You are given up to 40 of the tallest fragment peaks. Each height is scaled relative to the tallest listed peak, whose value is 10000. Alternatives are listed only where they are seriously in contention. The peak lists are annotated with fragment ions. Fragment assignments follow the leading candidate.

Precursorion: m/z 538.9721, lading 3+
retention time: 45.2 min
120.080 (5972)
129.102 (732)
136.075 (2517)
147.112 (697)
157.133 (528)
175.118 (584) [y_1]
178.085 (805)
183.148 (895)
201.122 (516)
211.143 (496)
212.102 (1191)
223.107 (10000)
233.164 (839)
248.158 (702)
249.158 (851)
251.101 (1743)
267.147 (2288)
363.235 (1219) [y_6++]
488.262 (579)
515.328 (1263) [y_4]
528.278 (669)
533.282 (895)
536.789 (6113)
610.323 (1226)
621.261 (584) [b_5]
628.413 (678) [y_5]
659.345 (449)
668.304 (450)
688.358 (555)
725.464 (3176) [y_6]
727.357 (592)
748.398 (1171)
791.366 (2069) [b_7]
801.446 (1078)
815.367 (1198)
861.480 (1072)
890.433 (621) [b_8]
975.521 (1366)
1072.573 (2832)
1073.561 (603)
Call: RM(ox)TDTIGVPILLNR, fairly confident
PTMs: oxidation on M2; Formula: C69H123N21O21S; Precursor error: +1.3 ppm; Share of listed intensity explained: 16%; Cleavages seen: 6 of 13; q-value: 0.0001; Source protein: Asparagine--tRNA ligase, cytoplasmic (nars-1, Q19722); Protein positions: 423-436

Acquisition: Source species: Caenorhabditis elegans. The sample: material: embryos; treatment: heat stress (26 °C); extract: GFP-Trap immunoprecipitation. For digestion, trypsin was used. Fragmentation by HCD; spectra measured on Orbitrap Exploris 480.